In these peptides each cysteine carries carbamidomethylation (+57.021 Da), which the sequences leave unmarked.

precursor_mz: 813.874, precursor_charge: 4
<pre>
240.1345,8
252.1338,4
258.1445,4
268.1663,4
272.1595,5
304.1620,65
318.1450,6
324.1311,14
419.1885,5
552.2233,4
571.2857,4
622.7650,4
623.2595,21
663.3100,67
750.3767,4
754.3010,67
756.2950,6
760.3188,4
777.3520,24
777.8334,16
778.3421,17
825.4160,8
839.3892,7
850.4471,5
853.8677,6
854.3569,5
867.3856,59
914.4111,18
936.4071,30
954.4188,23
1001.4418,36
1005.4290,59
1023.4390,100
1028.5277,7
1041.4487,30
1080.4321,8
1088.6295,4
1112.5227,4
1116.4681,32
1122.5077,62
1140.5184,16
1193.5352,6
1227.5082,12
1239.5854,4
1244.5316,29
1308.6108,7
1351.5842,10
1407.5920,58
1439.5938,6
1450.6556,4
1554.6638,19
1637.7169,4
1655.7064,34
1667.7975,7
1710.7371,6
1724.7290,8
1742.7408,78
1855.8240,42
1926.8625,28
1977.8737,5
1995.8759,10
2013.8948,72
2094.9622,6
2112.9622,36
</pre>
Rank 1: DAHPMAMLSSVVSALSTFYQDSHNPFDER (0.99)
Modified residues: none
Elemental formula: C141H210N38O47S2
Calculated mass: 3251.4652 Da
Intensity explained: 87%
Cleavages seen: 23 of 28
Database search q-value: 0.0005
From protein: Citrate synthase (gltA2, A0ABY3Z882)
Position in protein: 132-160
Protein's organism: Streptomyces rimosus
Observed mass: 3251.467 Da
Order taken from the database: D1-H3, P4-M5, P25-F26, E28-R29
Identified fragments:
304.1620 → y2 +ER
419.1885 → y3 +D
663.3100 → y5 +PF
777.3520 → y6 +N
914.4111 → y7 +H
1001.4418 → y8 +S
1116.4681 → y9 +D
1244.5316 → y10 +Q
622.7650 → y10^2
1407.5920 → y11 +Y
1554.6638 → y12 +F
777.8334 → y12^2
1655.7064 → y13 +T
1742.7408 → y14 +S
1855.8240 → y15 +L
1926.8625 → y16 +A
2013.8948 → y17 +S
2112.9622 → y18 +V
324.1311 → b3 +DAH
552.2233 → b5 +PM
623.2595 → b6 +A
754.3010 → b7 +M
867.3856 → b8 +L
954.4188 → b9 +S
1041.4487 → b10 +S
1140.5184 → b11 +V
1239.5854 → b12 +V
760.3188 → y6-NH3
1227.5082 → y10-NH3
1724.7290 → y14-H2O
1995.8759 → y17-H2O
2094.9622 → y18-H2O
936.4071 → b9-H2O
1023.4390 → b10-H2O
1122.5077 → b11-H2O
1308.6108 → b13-H2O
839.3892 → a8
1112.5227 → a11
240.1345 → internal VSA-H2O
258.1445 → internal VSA
272.1595 → internal SAL
778.3421 → y12^2 isotope

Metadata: Biological source: Streptomyces rimosus subsp. rimosus. Experimental condition: material: cells. The digesting enzyme was trypsin. Note that the instrument was Q Exactive HF. Fragments with a clear isotope pattern were recalculated as singly charged ions.